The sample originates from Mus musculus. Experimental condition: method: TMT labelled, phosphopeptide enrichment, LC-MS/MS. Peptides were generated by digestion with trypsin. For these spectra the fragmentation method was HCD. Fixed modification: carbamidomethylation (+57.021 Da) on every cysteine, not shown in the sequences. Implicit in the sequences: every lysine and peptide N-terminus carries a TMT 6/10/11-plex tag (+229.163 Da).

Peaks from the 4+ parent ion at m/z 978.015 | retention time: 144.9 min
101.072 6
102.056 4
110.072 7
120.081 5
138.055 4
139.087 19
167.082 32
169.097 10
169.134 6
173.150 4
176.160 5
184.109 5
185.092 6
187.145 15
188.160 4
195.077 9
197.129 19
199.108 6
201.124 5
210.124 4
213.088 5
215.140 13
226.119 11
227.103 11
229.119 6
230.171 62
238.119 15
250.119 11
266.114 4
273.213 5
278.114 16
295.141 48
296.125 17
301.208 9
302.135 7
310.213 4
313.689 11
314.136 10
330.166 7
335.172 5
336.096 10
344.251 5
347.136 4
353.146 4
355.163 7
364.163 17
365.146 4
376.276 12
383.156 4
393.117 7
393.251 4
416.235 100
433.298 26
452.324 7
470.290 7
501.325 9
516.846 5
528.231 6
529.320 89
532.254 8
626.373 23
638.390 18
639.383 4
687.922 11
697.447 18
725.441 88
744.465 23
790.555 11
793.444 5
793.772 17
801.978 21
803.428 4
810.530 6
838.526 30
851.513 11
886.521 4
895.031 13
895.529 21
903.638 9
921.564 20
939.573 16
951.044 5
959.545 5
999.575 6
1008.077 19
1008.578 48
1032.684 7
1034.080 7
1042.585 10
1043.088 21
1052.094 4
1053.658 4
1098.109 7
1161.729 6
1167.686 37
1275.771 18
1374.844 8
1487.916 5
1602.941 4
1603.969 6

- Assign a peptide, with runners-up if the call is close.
  ADLPVITIDPAS(ph)PQS(ph)PESVDLVNEELKGK (confidence 0.99)

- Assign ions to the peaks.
  376.28 is y1 | 433.30 is y2 | 790.56 is y3 | 903.64 is y4 | 452.32 is y4(2+) | 1032.68 is y5 | 516.85 is y5(2+) | 1161.73 is y6 | 1275.77 is y7 | 638.39 is y7(2+) | 1374.84 is y8 | 687.92 is y8(2+) | 1487.92 is y9 | 744.47 is y9(2+) | 1602.94 is y10 | 801.98 is y10(2+) | 851.51 is y11(2+) | 895.03 is y12(2+) | 959.55 is y13(2+) | 1008.08 is y14(2+) | 301.21 is b1 | 416.24 is b2 | 529.32 is b3 | 626.37 is b4 | 725.44 is b5 | 838.53 is b6 | 939.57 is b7 | 1167.69 is b9 | 886.52 is y12-NH3(2+) | 951.04 is y13-NH3(2+) | 1042.59 is y15-H3PO4(2+) | 921.56 is b7-H2O | 273.21 is a1 | 501.33 is a3 | 697.45 is a5 | 810.53 is a6 | 169.10 is internal PA | 169.13 is internal PV-CO | 185.09 is internal DP-CO | 187.15 is internal IT-CO | 197.13 is internal PV | 199.11 is internal PE-CO | 201.12 is internal DL-CO | 213.09 is internal DP | 215.14 is internal IT | 226.12 is internal PQ | 227.10 is internal PE | 229.12 is internal DL | 296.13 is internal PES-H2O | 302.14 is internal SVD | 310.21 is internal LPV | 314.14 is internal PES | 330.17 is internal TID | 336.10 is internal PAS(ph) | 393.12 is internal S(ph)PQ | 528.23 is internal PESVD | 101.07 is imm Q | 102.06 is imm E | 230.17 is tag ion | 895.53 is y12(2+)+i | 1043.09 is y15-H3PO4(2+)+i

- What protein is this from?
  Sodium/hydrogen exchanger 1 (Slc9a1, Q61165), residues 716 to 744.

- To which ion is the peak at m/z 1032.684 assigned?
  Ion: y5. m/z: 1032.684. Corresponds to the last 5 residues (ELKGK), charge 1+.

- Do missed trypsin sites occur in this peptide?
  1, C-terminal to K27.

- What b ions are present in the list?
  b1, b2, b3, b4, b5, b6, b7 and b9.